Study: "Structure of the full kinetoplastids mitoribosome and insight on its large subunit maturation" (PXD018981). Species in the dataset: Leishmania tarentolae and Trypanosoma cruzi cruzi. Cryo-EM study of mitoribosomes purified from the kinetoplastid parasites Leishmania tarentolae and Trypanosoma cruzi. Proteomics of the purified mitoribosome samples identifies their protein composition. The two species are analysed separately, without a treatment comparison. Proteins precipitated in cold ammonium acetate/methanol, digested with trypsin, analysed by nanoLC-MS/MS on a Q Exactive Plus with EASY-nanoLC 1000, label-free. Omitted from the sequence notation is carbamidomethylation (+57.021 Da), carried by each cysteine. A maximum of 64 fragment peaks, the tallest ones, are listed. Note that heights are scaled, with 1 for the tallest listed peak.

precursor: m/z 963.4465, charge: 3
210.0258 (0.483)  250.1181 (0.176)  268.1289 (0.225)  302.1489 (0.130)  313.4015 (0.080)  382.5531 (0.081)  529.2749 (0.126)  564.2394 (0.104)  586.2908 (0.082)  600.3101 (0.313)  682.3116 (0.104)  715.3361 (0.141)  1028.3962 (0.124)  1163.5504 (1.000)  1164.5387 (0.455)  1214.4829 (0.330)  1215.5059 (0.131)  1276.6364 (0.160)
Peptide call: not identified
Precursor neutral mass: 2887.318 Da